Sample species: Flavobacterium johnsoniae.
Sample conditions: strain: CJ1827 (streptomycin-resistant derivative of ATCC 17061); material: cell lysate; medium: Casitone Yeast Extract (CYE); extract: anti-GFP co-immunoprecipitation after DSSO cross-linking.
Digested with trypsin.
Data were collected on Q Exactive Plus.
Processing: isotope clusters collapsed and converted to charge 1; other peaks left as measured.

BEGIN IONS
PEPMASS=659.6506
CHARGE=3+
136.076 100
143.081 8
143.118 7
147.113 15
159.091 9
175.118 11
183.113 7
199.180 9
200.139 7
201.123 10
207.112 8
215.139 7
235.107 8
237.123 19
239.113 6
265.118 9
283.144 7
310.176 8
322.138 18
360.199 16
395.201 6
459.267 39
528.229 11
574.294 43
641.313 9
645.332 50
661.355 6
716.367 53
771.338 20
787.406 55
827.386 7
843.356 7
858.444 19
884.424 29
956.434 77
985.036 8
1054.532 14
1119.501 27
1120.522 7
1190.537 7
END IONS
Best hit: LPTEAEWEYAAAADVGQR
Probability correct: 99%
Precursor error: +1.2 ppm
Intensity explained: 71%
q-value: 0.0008
Residues the ladder does not order: L1-E6, G16-Q17
Assignments: imm Y at 136.08, int(AA) at 143.08, imm W at 159.09, y1 at 175.12, int(YA-CO) at 207.11, int(YA) at 235.11, y3 at 360.20, y4 at 459.27, int(PTEAE) at 528.23, y5 at 574.29, b6 at 641.31, y6 at 645.33, y7 at 716.37, y8 at 787.41, b7 at 827.39, y9 at 858.44, b8 at 956.43, b9 at 1119.50, b10 at 1190.54